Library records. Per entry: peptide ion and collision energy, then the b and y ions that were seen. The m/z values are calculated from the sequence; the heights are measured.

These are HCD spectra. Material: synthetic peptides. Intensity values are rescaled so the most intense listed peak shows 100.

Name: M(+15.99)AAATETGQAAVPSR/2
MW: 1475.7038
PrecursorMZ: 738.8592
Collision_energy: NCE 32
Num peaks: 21
175.1190 10 y1
219.0798 72 b2
262.1510 2 y2
290.1169 51 b3
359.2037 100 y3
361.1540 13 b4
458.2722 23 y4
462.2017 5 b5
529.3093 18 y5
591.2443 2 b6
600.3464 16 y6
728.4050 11 y7
785.4265 36 y8
886.4741 49 y9
948.4091 1 b10
1015.5167 40 y10
1019.4462 3 b11
1116.5643 66 y11
1187.6014 66 y12
1258.6385 34 y13
1329.6757 6 y14

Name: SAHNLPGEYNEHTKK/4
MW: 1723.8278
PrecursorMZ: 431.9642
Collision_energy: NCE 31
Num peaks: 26
147.1128 37 y1
159.0764 25 b2
205.5928 4 b4(2+)
257.1608 3 y4(2+)
262.1348 6 b5(2+)
275.2078 12 y2
296.1353 33 b3
339.1719 3 b7(2+)
376.2554 16 y3
378.7036 5 y6(2+)
401.5315 50 y10(3+)
403.6932 6 b8(2+)
410.1783 100 b4
460.2352 37 y7(2+)
477.2405 3 y12(3+)
513.3143 14 y4
523.2623 79 b5
524.7565 10 y8(2+)
553.2673 89 y9(2+)
601.7936 61 y10(2+)
642.3569 9 y5
677.3365 5 b7
756.3999 21 y6
919.4632 15 y7
1048.5059 3 y8
1105.5272 10 y9

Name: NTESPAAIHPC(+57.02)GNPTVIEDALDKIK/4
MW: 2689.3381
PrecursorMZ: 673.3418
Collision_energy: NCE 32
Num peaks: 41
147.1128 19 y1
216.0979 89 b2
260.1969 8 y2
268.1605 3 y7(3+)
344.2236 3 y6(2+)
345.1405 13 b3
388.2918 28 y3
401.7371 5 y7(2+)
432.1725 7 b4
466.2584 10 y8(2+)
503.3188 17 y4
522.8004 30 y9(2+)
572.3346 9 y10(2+)
590.6416 5 y16(3+)
616.4028 20 y5
636.3279 8 y17(3+)
671.3848 21 y12(2+)
675.2988 4 b13(2+)
687.4399 34 y6
697.7016 3 y19(3+)
721.3807 7 y20(3+)
753.7316 50 y21(3+)
774.3490 3 b15(2+)
782.7422 31 y22(3+)
802.4669 71 y7
825.7565 7 y23(3+)
836.9324 3 y15(2+)
848.7515 4 b24(3+)
885.4587 44 y16(2+)
931.5095 94 y8
953.9882 18 y17(2+)
1010.5302 3 y18(2+)
1044.5935 100 y9
1046.0488 6 y19(2+)
1081.5674 3 y20(2+)
1130.0938 14 y21(2+)
1143.6620 40 y10
1173.6097 4 y22(2+)
1244.7096 9 y11
1341.7625 7 y12
1769.9102 3 y16

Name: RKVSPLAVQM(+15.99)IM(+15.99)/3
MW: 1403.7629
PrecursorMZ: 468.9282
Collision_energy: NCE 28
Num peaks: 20
166.0532 100 y1
279.1373 25 y2
284.6819 10 b5(2+)
341.2239 31 b6(2+)
376.7425 25 b7(2+)
384.2718 3 b3
426.1727 9 y3
426.2767 28 b8(2+)
471.3038 10 b4
490.3060 53 b9(2+)
554.2313 7 y4
563.8237 65 b10(2+)
620.3657 14 b11(2+)
653.2997 4 y5
681.4406 7 b6
724.3368 4 y6
752.4777 11 b7
851.5461 7 b8
979.6047 3 b9
1126.6401 3 b10

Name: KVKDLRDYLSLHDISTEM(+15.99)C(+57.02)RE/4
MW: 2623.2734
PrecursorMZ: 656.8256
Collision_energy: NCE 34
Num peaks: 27
148.0604 27 y1
228.1707 10 b2
304.1616 4 y2
356.2656 3 b3
421.1626 3 y6(2+)
428.2560 4 b7(2+)
464.1922 10 y3
464.6786 1 y7(2+)
471.2926 31 b4
490.2805 12 b12(3+)
528.6229 100 b13(3+)
566.3297 12 b9(2+)
595.3282 5 b15(3+)
609.8457 19 b10(2+)
611.2276 14 y4
647.2635 12 y10(2+)
666.3877 38 b11(2+)
718.6700 22 y17(3+)
734.9172 5 b12(2+)
740.2702 13 y5
792.4307 18 b13(2+)
799.7106 6 y19(3+)
832.7335 8 y20(3+)
841.3179 14 y6
928.3499 38 y7
1041.4340 10 y8
1156.4609 9 y9

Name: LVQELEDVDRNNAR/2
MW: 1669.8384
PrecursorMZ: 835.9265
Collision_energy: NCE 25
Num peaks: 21
175.1190 10 y1
213.1598 3 b2
341.2183 4 b3
422.7228 17 y7(2+)
470.2609 7 b4
474.2419 4 y4
480.2363 11 y8(2+)
583.3450 11 b5
601.2996 20 y10(2+)
630.3430 44 y5
665.8209 3 y11(2+)
712.3876 5 b6
729.8502 5 y12(2+)
827.4146 100 b7
844.4384 28 y7
926.4829 7 b8
959.4653 4 y8
1041.5099 14 b9
1197.6110 3 b10
1425.6969 5 b12
1496.7340 8 b13

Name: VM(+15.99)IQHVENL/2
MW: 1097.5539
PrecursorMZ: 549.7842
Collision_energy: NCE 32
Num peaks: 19
132.1019 41 y1
246.1448 49 y2
247.1111 99 b2
313.1600 30 b5(2+)
360.1952 20 b3
362.6942 17 b6(2+)
375.1874 10 y3
427.2155 36 b7(2+)
474.2558 6 y4
484.2369 19 b8(2+)
488.2537 17 b4
611.3148 49 y5
625.3126 100 b5
724.3810 54 b6
739.3734 10 y6
852.4574 51 y7
853.4236 69 b7
967.4666 29 b8
999.4928 29 y8

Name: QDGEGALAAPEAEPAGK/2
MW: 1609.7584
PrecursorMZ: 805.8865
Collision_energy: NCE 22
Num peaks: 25
204.1343 3 y2
244.0928 8 b2
301.1143 2 b3
372.2242 36 y4
430.1569 14 b4
487.1783 3 b5
501.2667 5 y5
558.2155 12 b6
572.3038 4 y6
671.2995 20 b7
684.3437 4 y15(2+)
701.3464 1 y7
742.3366 22 b8
798.3992 100 y8
813.3737 31 b9
869.4363 58 y9
940.4734 57 y10
1039.4691 1 b11
1053.5575 28 y11
1110.5062 2 b12
1124.5946 5 y12
1181.6161 14 y13
1239.5488 9 b13
1310.6587 1 y14
1367.6802 4 y15

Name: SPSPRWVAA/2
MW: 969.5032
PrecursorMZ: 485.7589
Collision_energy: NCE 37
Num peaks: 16
161.0921 35 y2
185.0921 58 b2
272.1241 10 b3
350.2005 2 y6(2+)
356.1823 4 b6(2+)
405.7165 2 b7(2+)
441.2350 2 b8(2+)
442.2429 9 y8(2+)
525.2780 17 b5
602.3409 6 y5
699.3937 96 y6
711.3573 29 b6
786.4257 100 y7
810.4257 26 b7
881.4628 8 b8
883.4785 10 y8

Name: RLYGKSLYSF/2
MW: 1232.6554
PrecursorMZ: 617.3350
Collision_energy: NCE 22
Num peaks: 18
166.0863 19 y1
253.1183 44 y2
270.1924 8 b2
409.7478 8 b7(2+)
416.1816 23 y3
433.2558 12 b3
490.2773 4 b4
491.2794 100 b8(2+)
529.2657 3 y4
534.7955 57 b9(2+)
616.2977 7 y5
618.3722 32 b5
705.4042 15 b6
818.4883 40 b7
964.4775 3 y8
981.5516 38 b8
1068.5836 4 b9
1077.5615 3 y9

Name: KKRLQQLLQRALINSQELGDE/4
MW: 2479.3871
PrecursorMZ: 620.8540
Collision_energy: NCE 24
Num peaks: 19
129.1022 12 b2(2+)
148.0604 69 y1
263.0874 20 y2
320.1089 16 y3
433.1929 10 y4
504.8375 4 b8(2+)
568.6967 6 b14(3+)
597.7073 8 b15(3+)
640.3936 22 b16(3+)
683.4078 100 b17(3+)
721.1024 24 b18(3+)
738.9779 4 b12(2+)
740.1096 27 b19(3+)
778.4519 49 b20(3+)
795.5200 6 b13(2+)
852.5414 6 b14(2+)
896.0574 4 b15(2+)
960.0867 8 b16(2+)
1024.6080 22 b17(2+)